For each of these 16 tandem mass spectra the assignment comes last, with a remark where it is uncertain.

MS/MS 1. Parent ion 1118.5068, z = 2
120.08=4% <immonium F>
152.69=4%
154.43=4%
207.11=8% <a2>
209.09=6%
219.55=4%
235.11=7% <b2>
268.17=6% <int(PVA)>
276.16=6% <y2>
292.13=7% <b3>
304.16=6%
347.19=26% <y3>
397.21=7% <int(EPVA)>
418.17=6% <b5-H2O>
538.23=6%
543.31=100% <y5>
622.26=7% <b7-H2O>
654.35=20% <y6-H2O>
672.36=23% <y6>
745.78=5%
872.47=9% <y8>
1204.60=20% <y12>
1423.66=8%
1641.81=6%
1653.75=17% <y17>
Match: SFGSGFGSSSMSSSASIEPVAEK (probable)
Modifications: none | Chemical formula: C94H146N24O37S | Theoretical neutral mass: 2235.0001 Da | Bonds covered: 9 of 22 | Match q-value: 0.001 | Precursor neutral mass: 2234.999 Da | Termini: one end was not made by the enzyme

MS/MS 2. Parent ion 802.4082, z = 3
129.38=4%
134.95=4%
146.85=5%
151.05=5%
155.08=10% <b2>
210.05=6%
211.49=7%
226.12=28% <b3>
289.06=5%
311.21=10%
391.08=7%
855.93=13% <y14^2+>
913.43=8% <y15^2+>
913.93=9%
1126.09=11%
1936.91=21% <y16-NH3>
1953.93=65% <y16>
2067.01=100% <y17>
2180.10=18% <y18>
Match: GPALLQDVNFLDEISAFDRER (probable)
Modifications: none | Chemical formula: C106H165N29O35 | Theoretical neutral mass: 2404.2023 Da | Bonds covered: 6 of 20 | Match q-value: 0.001 | Precursor neutral mass: 2404.203 Da | Termini: one end was not made by the enzyme

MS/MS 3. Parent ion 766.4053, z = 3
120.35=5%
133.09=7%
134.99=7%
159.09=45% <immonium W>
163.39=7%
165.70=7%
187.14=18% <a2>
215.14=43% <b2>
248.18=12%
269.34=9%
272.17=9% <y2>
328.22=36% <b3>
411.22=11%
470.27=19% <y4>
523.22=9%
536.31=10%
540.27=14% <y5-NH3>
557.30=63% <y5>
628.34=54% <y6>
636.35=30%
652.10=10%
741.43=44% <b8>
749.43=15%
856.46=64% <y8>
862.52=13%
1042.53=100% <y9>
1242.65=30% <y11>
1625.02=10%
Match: TLIVGGEASNLSIWDLASPTPR (probable)
Modifications: none | Chemical formula: C102H165N27O33 | Theoretical neutral mass: 2296.2063 Da | Bonds covered: 10 of 21 | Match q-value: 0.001 | Precursor neutral mass: 2296.194 Da

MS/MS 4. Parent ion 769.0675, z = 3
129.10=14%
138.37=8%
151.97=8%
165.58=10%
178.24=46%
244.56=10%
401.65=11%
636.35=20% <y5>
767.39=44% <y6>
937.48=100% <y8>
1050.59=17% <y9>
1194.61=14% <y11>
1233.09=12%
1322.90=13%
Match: KAAEQNSPVGQSGLGIMYLQGR picked at isotope +1 (possible)
Precursor neutral mass: 2304.181 Da (M+1 peak)

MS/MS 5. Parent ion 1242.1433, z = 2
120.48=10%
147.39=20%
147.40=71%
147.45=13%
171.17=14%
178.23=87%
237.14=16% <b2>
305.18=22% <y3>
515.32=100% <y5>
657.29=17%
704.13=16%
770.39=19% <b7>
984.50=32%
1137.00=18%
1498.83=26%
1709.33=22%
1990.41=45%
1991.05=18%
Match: VHTDFGIVDPATGDVIITDPITGK picked at isotope +2 (possible)
Precursor neutral mass: 2482.272 Da (M+2 peak)

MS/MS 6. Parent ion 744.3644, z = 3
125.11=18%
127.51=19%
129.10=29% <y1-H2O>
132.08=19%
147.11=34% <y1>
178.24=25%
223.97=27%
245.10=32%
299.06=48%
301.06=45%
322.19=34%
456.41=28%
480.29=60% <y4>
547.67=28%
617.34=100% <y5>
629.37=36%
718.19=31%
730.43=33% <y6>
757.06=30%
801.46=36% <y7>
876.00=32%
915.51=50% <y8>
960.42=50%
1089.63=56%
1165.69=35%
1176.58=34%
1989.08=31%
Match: GANPM(ox)LKDDEDLNAIHYAVK picked at isotope +1 (probable)
Modifications: oxidation on M5 | Chemical formula: C96H152N26O33S | Theoretical neutral mass: 2229.0736 Da | Bonds covered: 6 of 19 | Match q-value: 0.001 | Precursor neutral mass: 2230.071 Da (M+1 peak)

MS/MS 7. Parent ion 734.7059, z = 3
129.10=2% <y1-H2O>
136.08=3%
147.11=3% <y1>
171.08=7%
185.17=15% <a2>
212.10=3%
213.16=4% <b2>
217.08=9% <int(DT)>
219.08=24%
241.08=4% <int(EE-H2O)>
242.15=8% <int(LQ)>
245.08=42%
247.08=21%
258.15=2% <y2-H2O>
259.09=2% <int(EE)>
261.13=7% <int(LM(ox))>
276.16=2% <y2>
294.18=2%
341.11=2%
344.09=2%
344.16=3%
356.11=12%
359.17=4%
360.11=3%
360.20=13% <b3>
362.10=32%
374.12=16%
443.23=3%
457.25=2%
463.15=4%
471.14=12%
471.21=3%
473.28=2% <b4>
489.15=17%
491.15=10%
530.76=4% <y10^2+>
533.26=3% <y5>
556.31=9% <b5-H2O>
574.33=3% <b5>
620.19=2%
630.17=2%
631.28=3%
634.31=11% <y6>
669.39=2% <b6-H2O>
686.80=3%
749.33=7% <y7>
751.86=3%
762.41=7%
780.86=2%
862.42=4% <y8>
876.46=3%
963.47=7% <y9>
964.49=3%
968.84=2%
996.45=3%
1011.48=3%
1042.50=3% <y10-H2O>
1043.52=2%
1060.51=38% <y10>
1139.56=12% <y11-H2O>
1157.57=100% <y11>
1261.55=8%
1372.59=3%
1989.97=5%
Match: VLM(ox)LTLQNDPPTLDTGAEEK picked at isotope +1 (confident)
Modifications: oxidation on M3 | Chemical formula: C94H157N23O35S | Theoretical neutral mass: 2200.0933 Da | Bonds covered: 13 of 19 | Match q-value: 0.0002 | Precursor neutral mass: 2201.096 Da (M+1 peak)

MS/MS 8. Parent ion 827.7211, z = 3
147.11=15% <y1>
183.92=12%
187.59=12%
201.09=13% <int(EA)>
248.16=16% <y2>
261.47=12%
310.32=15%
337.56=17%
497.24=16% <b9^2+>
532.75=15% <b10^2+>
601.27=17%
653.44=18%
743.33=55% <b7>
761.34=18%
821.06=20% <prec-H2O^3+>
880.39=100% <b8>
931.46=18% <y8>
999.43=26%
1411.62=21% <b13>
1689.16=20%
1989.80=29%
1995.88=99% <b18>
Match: ERDEAAAHLASMEHAFNDVHTK picked at isotope +2 (probable)
Modifications: none | Chemical formula: C104H159N33O36S | Theoretical neutral mass: 2478.1346 Da | Bonds covered: 9 of 21 | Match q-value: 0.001 | Precursor neutral mass: 2480.141 Da (M+2 peak)

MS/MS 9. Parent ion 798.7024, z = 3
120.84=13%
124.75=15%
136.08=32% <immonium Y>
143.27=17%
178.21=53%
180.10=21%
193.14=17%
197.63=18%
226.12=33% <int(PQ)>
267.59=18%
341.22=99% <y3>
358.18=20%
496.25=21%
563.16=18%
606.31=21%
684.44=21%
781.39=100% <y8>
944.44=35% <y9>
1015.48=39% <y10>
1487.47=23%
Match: GEVC(cam)VLTC(cam)APQYAYGPDGNPPK picked at isotope +1 (possible)
Precursor neutral mass: 2393.085 Da (M+1 peak)

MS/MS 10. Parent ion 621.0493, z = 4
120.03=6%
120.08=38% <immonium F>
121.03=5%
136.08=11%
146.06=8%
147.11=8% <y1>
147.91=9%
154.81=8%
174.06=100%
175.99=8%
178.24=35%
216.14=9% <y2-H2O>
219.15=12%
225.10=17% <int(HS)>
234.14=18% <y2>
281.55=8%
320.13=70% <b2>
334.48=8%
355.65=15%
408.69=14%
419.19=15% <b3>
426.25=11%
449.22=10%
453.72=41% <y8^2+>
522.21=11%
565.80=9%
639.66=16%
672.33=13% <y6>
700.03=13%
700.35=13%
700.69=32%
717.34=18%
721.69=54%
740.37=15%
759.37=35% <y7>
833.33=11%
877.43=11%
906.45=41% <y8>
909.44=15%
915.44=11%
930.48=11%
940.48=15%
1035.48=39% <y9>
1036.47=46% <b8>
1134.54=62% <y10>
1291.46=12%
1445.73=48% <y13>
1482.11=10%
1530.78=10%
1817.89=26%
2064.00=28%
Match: TW(diox)VFVHSM(ox)PTIVEFSHETASK (probable)
Modifications: dioxidation on W2 and oxidation on M8 | Chemical formula: C112H165N27O35S | Theoretical neutral mass: 2480.1682 Da | Bonds covered: 10 of 20 | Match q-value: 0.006 | Precursor neutral mass: 2480.168 Da

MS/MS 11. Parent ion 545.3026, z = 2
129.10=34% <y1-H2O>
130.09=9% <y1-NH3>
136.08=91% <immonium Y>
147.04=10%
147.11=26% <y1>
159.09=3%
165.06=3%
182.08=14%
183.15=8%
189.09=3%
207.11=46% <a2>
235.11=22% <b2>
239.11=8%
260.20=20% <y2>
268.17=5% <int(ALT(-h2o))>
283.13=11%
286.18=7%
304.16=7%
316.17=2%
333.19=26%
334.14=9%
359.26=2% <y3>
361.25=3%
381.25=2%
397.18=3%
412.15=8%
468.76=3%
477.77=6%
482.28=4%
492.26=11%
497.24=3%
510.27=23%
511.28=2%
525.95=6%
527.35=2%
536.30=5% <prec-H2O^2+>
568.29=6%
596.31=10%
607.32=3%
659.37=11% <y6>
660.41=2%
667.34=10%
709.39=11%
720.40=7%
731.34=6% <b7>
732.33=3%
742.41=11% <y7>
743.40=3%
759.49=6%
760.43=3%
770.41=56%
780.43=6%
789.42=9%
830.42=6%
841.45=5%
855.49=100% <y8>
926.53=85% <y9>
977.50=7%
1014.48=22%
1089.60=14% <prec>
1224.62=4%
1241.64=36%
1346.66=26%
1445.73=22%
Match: YALT(-h2o)GNEVLK (probable)
Modifications: dehydration on T4 | Chemical formula: C50H80N12O15 | Theoretical neutral mass: 1088.5866 Da | Bonds covered: 7 of 9 | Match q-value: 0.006 | Precursor neutral mass: 1088.591 Da

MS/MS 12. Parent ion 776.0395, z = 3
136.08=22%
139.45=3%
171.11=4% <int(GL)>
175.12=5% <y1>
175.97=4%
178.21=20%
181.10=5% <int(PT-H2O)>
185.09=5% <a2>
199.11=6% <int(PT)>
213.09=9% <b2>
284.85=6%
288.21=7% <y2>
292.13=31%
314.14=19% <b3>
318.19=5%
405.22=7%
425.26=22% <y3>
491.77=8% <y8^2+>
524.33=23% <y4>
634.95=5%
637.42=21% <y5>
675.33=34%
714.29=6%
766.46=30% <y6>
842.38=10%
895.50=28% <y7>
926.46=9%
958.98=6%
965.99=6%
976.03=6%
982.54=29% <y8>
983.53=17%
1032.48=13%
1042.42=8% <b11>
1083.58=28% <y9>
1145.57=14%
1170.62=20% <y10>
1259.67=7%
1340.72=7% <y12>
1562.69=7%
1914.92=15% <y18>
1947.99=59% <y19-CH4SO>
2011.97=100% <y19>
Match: DPTPPM(ox)GSGEGLSTSEELVHLR picked at isotope +1 (probable)
Modifications: oxidation on M6 | Chemical formula: C97H157N27O37S | Theoretical neutral mass: 2324.0954 Da | Bonds covered: 15 of 21 | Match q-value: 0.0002 | Precursor neutral mass: 2325.097 Da (M+1 peak)

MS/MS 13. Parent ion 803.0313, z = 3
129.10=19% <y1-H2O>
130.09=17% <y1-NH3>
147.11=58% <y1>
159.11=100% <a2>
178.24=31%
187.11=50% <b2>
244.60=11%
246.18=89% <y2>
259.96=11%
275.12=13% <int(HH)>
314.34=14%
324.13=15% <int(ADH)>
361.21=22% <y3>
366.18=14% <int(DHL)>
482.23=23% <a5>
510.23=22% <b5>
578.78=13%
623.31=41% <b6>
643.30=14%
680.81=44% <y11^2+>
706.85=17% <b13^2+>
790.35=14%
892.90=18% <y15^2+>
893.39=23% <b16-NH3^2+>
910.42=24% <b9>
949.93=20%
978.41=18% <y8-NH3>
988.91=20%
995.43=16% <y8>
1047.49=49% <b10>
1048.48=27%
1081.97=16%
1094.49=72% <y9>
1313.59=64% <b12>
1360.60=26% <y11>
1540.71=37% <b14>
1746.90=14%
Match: SVADHLGTEHHEVQFDEN(deam)DVK (probable)
Modifications: deamidation on N18 | Chemical formula: C102H151N29O39 | Theoretical neutral mass: 2406.0724 Da | Bonds covered: 11 of 20 | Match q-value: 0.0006 | Precursor neutral mass: 2406.072 Da

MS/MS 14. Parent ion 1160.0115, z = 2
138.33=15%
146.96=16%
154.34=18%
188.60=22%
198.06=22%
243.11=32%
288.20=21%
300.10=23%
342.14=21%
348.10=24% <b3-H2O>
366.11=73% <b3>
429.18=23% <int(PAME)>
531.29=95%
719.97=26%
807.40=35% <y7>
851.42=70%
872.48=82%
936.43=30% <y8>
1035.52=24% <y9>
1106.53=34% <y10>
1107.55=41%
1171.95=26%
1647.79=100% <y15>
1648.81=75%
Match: M(ox)MSMSSPAMEIAVEGEEMTIK picked at isotope +1 (possible); or MM(ox)SMSSPAMEIAVEGEEMTIK picked at isotope +1 (unlikely)
The peaks do not settle the modification site.
Precursor neutral mass: 2318.008 Da (M+1 peak)

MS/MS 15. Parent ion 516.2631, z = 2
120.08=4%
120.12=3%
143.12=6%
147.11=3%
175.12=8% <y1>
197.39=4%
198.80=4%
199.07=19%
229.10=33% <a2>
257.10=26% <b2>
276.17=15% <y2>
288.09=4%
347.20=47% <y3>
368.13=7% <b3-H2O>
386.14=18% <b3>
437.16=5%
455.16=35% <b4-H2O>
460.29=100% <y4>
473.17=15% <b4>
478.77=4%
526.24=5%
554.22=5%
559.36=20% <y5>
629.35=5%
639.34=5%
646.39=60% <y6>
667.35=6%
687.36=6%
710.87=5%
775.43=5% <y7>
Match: C(pyrocam)LESVIATR (likely)
Precursor neutral mass: 1030.512 Da

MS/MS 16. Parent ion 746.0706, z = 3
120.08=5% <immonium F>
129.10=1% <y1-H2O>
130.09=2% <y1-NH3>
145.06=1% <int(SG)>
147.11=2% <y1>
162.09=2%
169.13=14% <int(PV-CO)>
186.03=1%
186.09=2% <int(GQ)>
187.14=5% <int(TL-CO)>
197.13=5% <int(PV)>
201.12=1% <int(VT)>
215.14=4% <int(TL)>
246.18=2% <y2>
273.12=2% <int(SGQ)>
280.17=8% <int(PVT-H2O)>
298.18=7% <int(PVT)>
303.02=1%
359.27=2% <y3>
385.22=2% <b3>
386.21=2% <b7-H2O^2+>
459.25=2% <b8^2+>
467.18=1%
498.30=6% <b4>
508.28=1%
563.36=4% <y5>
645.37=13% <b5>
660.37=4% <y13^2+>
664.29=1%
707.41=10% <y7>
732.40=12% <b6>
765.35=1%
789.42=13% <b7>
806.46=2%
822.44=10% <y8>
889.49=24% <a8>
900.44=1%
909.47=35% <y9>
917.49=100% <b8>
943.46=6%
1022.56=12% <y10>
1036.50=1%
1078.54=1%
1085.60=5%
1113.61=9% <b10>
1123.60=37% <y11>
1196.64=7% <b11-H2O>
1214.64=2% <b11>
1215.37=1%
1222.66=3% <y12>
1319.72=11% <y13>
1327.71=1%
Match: RLDLFSGQPVTLSN(deam)GSGFIVK (confident)
Modifications: deamidation on N14 | Chemical formula: C101H162N26O31 | Theoretical neutral mass: 2235.1899 Da | Bonds covered: 16 of 20 | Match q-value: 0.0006 | Precursor neutral mass: 2235.190 Da

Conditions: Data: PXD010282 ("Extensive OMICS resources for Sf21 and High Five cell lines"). Organisms in this study: Spodoptera frugiperda and Trichoplusia ni. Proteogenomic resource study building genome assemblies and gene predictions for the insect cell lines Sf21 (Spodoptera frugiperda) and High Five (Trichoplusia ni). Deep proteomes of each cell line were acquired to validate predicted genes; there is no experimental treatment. The peptides result from digestion with trypsin. The software merged each recognised isotope cluster into one peak at charge 1.